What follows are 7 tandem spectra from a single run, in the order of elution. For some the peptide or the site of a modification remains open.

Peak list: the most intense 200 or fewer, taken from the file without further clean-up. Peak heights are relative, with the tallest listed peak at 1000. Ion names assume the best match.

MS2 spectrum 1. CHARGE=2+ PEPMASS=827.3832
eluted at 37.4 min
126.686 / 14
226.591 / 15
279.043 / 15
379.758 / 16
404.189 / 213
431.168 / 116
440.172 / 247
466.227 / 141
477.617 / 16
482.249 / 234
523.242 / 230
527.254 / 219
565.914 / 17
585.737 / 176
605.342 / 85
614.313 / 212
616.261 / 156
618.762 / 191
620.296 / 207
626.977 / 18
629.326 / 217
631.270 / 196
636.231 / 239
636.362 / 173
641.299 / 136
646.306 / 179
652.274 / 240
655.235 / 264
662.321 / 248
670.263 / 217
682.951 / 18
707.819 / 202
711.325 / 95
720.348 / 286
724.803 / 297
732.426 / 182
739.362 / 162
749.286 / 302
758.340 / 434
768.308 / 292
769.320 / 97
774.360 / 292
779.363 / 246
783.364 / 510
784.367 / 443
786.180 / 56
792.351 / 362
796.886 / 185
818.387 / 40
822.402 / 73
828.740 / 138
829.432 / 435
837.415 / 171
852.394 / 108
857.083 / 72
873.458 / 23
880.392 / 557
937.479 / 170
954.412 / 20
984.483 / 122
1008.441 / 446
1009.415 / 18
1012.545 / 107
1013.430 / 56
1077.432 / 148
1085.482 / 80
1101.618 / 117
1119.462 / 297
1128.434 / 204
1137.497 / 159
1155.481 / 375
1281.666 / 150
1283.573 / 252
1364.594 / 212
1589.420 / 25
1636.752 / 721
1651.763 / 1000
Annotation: 404.189 y3, 646.306 y5, 774.360 y6, 1155.481 y9, 1283.573 y10, 652.274 b5, 880.392 b7, 1008.441 b8, 1137.497 b9, 1364.594 b11, 984.483 y8-H2O, 482.249 b4-NH3, 749.286 b6-H2O, 1119.462 b9-H2O, 852.394 a7, 818.387 precursor-H2O++
First choice: LQEKEDLQELNDR, carrying an aluminium ion in place of three protons (+23.958 Da) at an undetermined site (90%)
Species: Homo sapiens | Observed mass: 1652.752 Da

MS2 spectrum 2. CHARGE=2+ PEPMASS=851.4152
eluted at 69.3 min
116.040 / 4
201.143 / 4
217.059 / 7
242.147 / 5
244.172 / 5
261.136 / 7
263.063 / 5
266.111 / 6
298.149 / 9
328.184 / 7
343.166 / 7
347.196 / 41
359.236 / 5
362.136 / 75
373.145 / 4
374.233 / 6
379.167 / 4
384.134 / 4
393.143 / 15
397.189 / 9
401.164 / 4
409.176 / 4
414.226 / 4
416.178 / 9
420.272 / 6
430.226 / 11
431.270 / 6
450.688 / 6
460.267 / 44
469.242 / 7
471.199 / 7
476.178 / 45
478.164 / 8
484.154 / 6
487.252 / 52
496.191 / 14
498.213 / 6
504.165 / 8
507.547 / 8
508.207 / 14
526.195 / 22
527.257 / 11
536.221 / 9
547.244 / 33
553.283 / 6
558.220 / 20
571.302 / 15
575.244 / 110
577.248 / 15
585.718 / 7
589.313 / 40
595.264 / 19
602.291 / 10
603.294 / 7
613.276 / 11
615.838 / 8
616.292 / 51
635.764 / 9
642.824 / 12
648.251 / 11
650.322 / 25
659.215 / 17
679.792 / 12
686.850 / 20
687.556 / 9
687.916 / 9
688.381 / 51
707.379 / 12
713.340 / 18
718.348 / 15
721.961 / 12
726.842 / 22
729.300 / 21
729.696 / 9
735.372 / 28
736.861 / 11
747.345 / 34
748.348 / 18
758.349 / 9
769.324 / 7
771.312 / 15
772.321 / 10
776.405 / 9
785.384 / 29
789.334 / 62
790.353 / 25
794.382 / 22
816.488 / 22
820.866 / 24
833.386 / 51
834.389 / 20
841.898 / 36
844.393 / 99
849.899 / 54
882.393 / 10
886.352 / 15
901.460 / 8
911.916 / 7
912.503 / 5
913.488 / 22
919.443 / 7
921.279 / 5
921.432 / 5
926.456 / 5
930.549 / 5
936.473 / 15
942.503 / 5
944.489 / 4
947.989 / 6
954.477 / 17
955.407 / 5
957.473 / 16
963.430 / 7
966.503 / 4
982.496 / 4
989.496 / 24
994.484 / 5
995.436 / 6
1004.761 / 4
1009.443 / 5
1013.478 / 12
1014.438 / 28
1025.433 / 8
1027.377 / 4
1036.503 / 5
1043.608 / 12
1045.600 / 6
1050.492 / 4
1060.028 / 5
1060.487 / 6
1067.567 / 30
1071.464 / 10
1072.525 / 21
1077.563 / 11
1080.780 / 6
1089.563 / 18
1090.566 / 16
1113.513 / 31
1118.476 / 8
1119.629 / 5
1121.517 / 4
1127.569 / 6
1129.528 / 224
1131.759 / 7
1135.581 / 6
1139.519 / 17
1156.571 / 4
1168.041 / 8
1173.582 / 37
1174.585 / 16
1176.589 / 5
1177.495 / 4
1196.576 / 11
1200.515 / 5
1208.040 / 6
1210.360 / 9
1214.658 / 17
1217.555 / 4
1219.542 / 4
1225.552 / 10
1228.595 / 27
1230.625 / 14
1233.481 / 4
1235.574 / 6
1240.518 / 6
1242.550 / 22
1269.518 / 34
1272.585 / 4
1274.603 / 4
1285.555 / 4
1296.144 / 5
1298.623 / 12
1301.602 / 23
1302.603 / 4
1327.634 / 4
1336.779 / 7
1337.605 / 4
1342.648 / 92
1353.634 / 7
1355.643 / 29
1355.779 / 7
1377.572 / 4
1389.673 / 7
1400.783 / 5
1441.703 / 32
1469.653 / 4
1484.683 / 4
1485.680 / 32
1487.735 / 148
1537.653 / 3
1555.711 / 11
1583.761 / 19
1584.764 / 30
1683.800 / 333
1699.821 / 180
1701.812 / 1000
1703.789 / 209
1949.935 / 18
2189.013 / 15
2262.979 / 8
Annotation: none made
First choice: none found
Observed mass: 1700.816 Da

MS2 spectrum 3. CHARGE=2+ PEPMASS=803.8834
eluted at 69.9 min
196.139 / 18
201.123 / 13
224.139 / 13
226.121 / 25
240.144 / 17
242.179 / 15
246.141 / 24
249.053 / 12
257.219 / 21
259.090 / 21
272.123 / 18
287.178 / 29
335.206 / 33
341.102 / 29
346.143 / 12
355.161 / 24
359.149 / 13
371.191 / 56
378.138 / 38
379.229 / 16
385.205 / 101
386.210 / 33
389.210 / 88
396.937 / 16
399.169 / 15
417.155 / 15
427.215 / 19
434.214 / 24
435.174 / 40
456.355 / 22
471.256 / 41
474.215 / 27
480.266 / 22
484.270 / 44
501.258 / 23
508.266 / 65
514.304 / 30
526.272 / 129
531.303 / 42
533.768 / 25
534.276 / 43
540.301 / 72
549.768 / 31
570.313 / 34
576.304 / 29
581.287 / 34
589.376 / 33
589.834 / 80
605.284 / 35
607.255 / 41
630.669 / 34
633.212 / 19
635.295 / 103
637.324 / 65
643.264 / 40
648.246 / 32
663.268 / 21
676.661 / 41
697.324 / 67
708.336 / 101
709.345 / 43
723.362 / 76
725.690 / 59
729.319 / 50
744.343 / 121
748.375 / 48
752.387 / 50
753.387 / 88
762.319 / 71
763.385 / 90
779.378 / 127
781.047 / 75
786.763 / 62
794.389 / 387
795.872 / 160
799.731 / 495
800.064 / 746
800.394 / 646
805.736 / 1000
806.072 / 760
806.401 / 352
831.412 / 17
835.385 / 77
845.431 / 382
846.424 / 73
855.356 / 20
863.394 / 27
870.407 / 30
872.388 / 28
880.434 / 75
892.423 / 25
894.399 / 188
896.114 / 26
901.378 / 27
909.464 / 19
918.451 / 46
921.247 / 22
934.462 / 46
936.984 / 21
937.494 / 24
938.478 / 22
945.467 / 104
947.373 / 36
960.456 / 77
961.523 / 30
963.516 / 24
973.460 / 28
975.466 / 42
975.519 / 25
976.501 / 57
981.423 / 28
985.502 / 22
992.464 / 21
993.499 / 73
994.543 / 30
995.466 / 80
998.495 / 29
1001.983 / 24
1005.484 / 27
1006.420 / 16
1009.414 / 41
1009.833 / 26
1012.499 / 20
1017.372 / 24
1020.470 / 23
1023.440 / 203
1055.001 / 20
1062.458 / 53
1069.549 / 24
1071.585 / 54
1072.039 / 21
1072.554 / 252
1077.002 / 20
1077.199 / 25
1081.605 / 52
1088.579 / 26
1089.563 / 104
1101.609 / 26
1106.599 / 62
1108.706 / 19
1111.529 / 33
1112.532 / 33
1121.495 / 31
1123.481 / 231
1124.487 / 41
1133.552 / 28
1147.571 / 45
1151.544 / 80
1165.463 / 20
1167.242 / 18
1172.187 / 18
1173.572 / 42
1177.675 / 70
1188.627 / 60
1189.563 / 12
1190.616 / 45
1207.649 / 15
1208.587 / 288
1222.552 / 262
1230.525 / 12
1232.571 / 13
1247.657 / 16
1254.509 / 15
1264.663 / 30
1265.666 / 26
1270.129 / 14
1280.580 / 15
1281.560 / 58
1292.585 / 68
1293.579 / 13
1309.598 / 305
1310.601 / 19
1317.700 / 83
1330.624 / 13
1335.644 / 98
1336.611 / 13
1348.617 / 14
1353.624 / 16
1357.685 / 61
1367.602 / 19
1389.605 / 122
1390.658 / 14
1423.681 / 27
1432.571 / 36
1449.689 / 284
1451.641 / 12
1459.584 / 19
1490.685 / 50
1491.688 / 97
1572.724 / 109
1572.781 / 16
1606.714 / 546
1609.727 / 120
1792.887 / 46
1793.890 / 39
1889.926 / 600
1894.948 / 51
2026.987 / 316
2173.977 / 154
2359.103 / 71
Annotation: 434.214 y4, 635.295 y7, 748.375 y8, 845.431 y9, 960.456 y10, 1123.481 y11, 1222.552 y12, 1335.644 y13, 272.123 b3, 385.205 b4, 484.270 b5, 762.319 b7, 1389.605 b14, 201.123 y2-NH3, 386.210 b4 isotope, 1124.487 y11 isotope
First choice: GVDIVM(+31.99)DPLGGSDTAK (40%)
Observed mass: 1605.752 Da

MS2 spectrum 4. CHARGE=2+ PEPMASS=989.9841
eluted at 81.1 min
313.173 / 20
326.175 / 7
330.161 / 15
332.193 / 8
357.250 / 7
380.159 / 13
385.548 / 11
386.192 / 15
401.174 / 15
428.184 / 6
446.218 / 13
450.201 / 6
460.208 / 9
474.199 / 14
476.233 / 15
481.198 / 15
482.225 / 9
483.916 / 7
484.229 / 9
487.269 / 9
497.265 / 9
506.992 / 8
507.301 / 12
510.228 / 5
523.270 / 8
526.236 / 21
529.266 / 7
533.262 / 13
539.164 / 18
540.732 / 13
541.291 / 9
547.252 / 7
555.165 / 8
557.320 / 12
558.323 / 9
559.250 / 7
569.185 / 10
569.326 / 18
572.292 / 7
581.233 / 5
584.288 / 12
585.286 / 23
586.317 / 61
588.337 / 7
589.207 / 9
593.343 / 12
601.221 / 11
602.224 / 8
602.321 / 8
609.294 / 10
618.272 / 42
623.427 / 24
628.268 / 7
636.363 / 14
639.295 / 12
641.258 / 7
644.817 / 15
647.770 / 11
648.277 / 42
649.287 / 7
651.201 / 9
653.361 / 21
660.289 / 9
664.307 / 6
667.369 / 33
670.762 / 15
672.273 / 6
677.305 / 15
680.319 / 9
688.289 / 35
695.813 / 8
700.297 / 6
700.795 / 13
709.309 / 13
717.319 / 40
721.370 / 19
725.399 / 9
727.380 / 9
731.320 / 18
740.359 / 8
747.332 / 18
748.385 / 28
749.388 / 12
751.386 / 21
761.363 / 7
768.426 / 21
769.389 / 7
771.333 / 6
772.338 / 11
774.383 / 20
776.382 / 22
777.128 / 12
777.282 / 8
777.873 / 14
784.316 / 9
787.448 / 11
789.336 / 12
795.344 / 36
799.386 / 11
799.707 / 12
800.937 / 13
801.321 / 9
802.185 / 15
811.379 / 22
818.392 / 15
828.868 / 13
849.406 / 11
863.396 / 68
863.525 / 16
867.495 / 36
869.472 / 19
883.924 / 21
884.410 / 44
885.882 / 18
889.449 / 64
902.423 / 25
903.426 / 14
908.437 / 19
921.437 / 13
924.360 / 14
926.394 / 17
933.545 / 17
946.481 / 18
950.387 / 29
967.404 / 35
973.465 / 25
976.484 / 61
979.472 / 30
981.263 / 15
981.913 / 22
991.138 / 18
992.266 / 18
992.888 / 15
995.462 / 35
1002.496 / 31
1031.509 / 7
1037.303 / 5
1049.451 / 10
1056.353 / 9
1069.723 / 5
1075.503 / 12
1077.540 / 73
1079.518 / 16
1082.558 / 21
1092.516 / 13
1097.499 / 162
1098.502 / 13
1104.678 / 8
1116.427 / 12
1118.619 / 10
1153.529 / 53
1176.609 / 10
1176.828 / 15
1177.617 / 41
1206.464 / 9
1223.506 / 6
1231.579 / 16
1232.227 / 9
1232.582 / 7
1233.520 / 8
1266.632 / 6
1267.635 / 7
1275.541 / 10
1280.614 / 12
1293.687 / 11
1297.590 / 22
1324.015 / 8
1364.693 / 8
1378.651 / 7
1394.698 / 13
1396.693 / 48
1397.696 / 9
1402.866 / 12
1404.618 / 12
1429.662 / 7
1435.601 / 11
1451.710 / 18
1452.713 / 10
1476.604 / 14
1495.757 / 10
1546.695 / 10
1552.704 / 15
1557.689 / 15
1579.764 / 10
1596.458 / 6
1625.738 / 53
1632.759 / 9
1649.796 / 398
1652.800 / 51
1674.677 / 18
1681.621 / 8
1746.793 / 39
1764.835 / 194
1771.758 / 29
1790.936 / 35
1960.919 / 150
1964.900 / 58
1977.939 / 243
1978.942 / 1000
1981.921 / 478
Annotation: 748.385 y7, 863.396 y8, 976.484 y9, 1077.540 y10, 1176.609 y11, 1394.698 y12, 1451.710 y13, 1649.796 y15, 1764.835 y16, 330.161 b3, 585.286 b6, 902.423 b8, 1231.579 b11, 1632.759 b15, 602.321 y6-NH3, 1746.793 y16-H2O, 884.410 b8-H2O, 1557.689 b14-H2O, 1978.942 precursor, 474.199 PTGW(+31.99) internal, 749.388 y7 isotope, 903.426 b8 isotope, 1232.582 b11 isotope, 1452.713 y13 isotope
First choice: LTDPTGW(+31.99)VTIDENTGSIK (40%)
Observed mass: 1977.954 Da

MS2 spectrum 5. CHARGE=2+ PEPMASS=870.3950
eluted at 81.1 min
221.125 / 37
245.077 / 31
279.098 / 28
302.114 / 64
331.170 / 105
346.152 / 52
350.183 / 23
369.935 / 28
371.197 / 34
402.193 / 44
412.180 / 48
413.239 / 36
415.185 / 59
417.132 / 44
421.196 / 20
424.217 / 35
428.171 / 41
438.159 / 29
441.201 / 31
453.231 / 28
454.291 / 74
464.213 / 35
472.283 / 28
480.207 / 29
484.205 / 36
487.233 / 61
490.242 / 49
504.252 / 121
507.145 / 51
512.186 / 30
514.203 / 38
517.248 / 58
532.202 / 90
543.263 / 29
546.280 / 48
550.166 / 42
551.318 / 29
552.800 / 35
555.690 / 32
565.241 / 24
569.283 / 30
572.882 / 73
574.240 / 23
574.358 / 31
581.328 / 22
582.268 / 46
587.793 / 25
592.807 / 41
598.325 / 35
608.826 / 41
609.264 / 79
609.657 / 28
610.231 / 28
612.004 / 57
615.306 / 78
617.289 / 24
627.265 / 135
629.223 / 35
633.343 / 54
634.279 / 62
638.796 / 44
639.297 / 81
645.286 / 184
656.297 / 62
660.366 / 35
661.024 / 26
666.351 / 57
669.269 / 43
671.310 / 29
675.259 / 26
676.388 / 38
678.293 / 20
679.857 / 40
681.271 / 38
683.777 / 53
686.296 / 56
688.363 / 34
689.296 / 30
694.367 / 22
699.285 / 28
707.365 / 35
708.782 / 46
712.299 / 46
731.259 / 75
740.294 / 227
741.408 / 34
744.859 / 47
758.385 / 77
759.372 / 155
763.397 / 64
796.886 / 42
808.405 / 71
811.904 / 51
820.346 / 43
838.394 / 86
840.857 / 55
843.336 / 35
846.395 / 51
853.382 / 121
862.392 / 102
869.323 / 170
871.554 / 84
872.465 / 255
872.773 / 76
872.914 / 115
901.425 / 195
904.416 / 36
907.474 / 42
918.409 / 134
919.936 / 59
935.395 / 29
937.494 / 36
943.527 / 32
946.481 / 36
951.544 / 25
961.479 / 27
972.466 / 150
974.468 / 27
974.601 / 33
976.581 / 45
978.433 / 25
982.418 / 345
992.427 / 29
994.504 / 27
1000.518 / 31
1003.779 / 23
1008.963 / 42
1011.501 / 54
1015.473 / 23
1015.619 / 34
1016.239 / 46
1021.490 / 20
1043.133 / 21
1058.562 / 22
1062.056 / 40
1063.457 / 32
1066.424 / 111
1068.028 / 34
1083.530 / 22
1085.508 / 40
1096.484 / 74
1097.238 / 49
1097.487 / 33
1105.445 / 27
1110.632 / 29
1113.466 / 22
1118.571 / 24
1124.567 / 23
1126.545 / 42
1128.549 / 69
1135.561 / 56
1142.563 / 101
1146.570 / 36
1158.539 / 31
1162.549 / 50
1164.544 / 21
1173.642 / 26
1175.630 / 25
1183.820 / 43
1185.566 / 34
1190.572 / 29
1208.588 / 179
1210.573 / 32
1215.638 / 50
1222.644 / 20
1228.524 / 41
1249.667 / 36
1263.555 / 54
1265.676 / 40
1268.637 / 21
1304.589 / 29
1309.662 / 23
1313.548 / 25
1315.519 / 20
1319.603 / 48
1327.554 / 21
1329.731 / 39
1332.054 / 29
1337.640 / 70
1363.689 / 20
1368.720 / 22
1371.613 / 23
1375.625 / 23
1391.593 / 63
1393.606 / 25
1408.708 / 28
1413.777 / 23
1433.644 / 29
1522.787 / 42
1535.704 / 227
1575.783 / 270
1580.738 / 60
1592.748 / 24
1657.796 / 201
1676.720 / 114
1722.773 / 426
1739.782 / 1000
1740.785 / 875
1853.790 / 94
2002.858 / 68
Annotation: 740.294 y5, 982.418 y7, 1208.588 y9, 1337.640 y10, 1535.704 y12, 1592.748 y13, 796.886 y13++, 302.114 b3, 532.202 b5, 645.286 b6, 758.385 b7, 1000.518 b9, 1190.572 y9-H2O, 1319.603 y10-H2O, 759.372 y12-H2O++, 514.203 b5-H2O, 838.394 precursor-CH4SO++, 1739.782 precursor, 1740.785 precursor isotope
First choice: M(+15.99)GPTELLIEM(+31.99)EDWK (50%) or M(+15.99)GPTELLIEMEDW(+31.99)K (30%) or MGP(+15.99)TELLIEMEDW(+31.99)K (5%)
Localization is not certain.
Species: Homo sapiens | Observed mass: 1738.775 Da

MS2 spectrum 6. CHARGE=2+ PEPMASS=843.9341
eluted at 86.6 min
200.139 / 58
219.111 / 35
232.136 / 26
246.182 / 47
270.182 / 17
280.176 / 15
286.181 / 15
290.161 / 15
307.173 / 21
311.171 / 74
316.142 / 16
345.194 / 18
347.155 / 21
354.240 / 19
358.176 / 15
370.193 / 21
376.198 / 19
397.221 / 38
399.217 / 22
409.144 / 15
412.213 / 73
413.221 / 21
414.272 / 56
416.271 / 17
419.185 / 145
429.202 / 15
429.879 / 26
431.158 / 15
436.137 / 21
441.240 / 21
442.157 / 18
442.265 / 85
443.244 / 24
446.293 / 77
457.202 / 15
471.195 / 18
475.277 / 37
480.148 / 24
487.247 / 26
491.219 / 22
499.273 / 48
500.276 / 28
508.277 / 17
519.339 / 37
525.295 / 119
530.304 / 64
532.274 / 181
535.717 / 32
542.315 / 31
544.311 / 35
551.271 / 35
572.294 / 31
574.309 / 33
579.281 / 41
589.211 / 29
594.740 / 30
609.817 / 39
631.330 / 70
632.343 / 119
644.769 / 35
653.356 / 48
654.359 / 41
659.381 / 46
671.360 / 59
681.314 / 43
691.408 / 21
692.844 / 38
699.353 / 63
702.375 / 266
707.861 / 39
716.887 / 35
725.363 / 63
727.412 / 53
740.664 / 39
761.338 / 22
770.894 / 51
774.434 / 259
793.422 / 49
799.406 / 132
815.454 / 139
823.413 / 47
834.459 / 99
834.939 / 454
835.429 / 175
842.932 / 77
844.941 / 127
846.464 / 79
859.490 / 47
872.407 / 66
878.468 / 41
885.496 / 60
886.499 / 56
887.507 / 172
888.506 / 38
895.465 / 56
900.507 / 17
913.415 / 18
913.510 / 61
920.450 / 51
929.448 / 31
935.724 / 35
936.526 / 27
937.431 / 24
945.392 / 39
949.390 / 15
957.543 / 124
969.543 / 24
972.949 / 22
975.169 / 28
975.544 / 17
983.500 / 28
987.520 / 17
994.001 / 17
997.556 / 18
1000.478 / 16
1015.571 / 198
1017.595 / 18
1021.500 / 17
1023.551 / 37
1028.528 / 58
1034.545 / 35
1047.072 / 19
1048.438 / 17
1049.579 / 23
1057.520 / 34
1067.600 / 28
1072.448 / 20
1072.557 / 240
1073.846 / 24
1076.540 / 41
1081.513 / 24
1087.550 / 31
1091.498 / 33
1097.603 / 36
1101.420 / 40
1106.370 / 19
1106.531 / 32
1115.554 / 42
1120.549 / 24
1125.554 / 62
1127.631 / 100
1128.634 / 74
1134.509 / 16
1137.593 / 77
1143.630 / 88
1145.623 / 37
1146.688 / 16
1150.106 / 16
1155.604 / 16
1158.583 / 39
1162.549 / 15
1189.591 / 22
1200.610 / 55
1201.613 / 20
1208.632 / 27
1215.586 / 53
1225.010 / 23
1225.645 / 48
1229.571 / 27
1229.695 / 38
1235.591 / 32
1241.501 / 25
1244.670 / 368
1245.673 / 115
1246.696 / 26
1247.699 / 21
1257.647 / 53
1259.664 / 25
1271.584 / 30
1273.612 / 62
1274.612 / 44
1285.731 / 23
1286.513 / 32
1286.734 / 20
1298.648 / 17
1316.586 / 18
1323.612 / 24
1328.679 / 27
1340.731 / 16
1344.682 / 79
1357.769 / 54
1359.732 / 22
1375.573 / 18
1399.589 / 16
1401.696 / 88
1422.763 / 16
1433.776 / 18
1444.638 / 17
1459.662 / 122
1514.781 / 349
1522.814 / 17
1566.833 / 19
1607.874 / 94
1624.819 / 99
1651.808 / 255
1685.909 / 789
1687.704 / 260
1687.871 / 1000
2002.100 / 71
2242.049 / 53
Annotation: 419.185 y3, 532.274 y4, 631.330 y5, 702.375 y6, 815.454 y7, 957.543 y9, 1072.557 y10, 1200.610 y11, 1257.647 y12, 1344.682 y13, 1401.696 y14, 1514.781 y15, 793.422 y16++, 286.181 b3, 487.247 b6, 872.407 b10, 1155.604 b13, 692.844 y14-NH3++, 412.213 b5-H2O, 1137.593 b13-H2O, 834.939 precursor-H2O++, 835.429 precursor-NH3++, 1201.613 y11 isotope
First choice: TALGSGQDAALAVLEDR (99%)
Modifications: none | Species: Homo sapiens | Observed mass: 1685.854 Da | Stretches of unproven order: E15-R17

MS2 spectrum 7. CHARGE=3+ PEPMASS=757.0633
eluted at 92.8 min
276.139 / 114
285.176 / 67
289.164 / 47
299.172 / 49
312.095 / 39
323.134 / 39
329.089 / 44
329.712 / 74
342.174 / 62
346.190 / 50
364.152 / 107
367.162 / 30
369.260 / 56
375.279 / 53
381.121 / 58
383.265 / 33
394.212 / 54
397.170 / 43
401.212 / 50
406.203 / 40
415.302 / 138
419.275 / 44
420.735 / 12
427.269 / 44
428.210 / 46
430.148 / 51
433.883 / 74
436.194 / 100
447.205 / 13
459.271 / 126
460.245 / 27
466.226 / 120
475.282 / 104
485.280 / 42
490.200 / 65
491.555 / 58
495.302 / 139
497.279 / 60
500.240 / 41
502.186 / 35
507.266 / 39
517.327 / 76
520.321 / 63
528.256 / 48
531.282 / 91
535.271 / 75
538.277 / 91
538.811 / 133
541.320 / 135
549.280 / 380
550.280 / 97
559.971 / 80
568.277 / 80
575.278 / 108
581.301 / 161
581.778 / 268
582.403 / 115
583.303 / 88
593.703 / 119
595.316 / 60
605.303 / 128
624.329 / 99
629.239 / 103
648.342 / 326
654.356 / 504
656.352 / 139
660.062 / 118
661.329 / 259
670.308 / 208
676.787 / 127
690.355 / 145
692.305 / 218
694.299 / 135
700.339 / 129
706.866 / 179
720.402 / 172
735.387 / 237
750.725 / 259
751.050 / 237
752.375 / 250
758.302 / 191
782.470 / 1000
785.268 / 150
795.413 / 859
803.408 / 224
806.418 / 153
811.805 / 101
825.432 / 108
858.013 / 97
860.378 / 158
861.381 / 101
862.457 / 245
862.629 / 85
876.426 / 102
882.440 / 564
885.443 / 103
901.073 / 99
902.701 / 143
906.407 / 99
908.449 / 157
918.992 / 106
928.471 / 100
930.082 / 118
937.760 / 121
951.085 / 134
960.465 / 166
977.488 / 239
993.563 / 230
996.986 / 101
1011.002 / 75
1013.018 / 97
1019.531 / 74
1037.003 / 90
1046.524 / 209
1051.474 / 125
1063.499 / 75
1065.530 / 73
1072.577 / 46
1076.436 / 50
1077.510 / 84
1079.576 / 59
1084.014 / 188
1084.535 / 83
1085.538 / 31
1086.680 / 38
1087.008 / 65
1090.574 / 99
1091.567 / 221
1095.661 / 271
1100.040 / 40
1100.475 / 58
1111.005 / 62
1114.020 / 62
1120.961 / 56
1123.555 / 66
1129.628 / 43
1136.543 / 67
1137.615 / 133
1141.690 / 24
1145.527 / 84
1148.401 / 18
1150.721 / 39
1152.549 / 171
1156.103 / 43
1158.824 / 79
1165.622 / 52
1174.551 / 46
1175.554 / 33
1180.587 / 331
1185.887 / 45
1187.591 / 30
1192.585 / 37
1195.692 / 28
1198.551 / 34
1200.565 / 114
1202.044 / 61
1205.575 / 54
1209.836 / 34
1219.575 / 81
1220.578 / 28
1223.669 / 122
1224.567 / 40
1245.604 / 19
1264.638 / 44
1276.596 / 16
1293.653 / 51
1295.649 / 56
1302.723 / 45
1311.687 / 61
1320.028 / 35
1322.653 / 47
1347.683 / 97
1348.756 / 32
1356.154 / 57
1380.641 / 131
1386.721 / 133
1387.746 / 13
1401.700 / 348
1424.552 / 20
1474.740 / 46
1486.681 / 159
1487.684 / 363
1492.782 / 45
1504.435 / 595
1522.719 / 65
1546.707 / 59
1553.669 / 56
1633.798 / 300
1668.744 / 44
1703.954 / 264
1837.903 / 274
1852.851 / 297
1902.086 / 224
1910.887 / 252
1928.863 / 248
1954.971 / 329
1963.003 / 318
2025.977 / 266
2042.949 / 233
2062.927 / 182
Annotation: 289.164 y2, 436.194 y3, 549.280 y4, 648.342 y5, 795.413 y6, 882.440 y7, 1174.551 y9, 1486.681 y12, 541.320 b5, 782.470 b7, 993.563 b9, 497.279 b9++, 1223.669 b11, 1386.721 b12, 485.280 y4-CH4SO, 538.811 b10-H2O++, 1963.003 b17-NH3, 735.387 precursor-CH4SO+++, 750.725 precursor-H2O+++, 751.050 precursor-NH3+++, 428.210 ADLQ internal, 550.280 y4 isotope, 1175.554 y9 isotope, 1487.684 y12 isotope
First choice: KLIADLQPNTEYSFVLM(+15.99)NR selected as M+1 (90%)
Modifications: oxidation on M17 | Species: Homo sapiens | Observed mass: 2268.168 Da (M+1 peak) | Stretches of unproven order: K1-D5, L6-Q7, P8-N9, N18-R19

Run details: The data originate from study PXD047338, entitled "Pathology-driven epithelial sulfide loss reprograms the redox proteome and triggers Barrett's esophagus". This one is from Homo sapiens. Recorded for this sample: material: esophageal biopsy. Digestion protease: trypsin. Instrument = timsTOF Pro 2.